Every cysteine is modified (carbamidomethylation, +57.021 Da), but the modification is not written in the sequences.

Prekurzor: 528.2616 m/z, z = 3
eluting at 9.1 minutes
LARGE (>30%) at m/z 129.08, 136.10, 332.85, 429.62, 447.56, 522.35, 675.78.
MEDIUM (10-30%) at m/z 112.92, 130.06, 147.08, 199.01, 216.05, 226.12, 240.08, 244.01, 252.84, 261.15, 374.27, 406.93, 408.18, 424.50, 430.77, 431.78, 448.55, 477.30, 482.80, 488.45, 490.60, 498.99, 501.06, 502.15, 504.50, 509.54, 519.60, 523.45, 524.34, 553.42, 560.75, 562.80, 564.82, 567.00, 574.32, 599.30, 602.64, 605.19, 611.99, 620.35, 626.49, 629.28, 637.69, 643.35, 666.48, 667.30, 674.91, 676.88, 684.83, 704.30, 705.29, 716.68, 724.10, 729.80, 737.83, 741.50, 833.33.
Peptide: TNQDYKESDKINK
Posterior probability: 99%
Modified residues: none
Chemical formula: C66H107N19O26
Calculated monoisotopic mass: 1581.7635 Da
Error: -0.3 ppm
Explained intensity: 35%
Cleavages seen: 10 of 12
Taxon: Drosophila melanogaster
Order not fixed by the main ion series: Y5-K6, S8-D9
Fragment annotation:
- y1-H2O, 129.08
- Y immonium, 136.10
- y1, 147.08
- b2-NH3, 199.01
- b2, 216.05
- y2-NH3, 244.01
- y2, 261.15
- y3, 374.27
- y4, 502.15
- prec-H2O 3+, 522.35
- y9 2+, 562.80
- y5-H2O, 599.30
- b10 2+ or b5-NH3, 605.19
- y10 2+, 620.35
- y6, 704.30
- y12 2+, 741.50
- y7, 833.33

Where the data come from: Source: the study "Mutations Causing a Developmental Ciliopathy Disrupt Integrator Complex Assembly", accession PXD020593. The study's record names Drosophila melanogaster and Homo sapiens. Conditions of this sample: strain: S2. enzyme=trypsin. Source instrument: Orbitrap Fusion. Expect fragment mass errors of up to 0.5 m/z.